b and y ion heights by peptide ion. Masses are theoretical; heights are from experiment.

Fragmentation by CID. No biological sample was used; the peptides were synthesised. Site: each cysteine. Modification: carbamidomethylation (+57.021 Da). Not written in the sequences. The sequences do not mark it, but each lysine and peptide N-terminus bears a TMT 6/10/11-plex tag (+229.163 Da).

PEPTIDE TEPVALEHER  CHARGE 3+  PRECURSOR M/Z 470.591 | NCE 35
175.119 120 y1
221.114 190 y3²⁺
285.635 80 y4²⁺
304.162 200 y2
331.218 20 b1
342.177 480 y5²⁺
377.696 789 y6²⁺
427.230 30 y7²⁺
441.220 789 y3
460.260 829 b2
475.756 30 y8²⁺
540.278 20 y9²⁺
553.806 200 b8²⁺
557.313 539 b3
570.263 999 y4
618.327 270 b9²⁺
656.382 809 b4
683.347 679 y5
727.419 939 b5
754.384 849 y6
840.503 120 b6
853.453 30 y7
969.545 90 b7

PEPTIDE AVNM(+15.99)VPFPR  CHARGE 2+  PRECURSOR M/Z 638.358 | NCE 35
272.172 212 y2
301.207 545 b1
381.702 20 y6²⁺
400.276 525 b2
419.240 71 y3
438.723 20 y7²⁺
488.258 81 y8²⁺
514.319 383 b3
516.293 747 y4
615.361 394 y5
661.354 323 b4
760.422 999 b5
762.397 141 y6
857.475 30 b6
876.440 353 y7
975.508 504 y8
1004.544 646 b7
1101.596 161 b8

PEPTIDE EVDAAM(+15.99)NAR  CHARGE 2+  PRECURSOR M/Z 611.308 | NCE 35
175.119 10 y1
246.156 20 y2
359.213 140 b1
360.199 30 y3
432.206 10 y8²⁺
458.281 80 b2
507.234 10 y4
573.308 999 b3
644.345 80 b4
649.309 559 y6
715.382 160 b5
764.336 50 y7
862.418 50 b6
863.404 100 y8
976.461 30 b7
1047.498 60 b8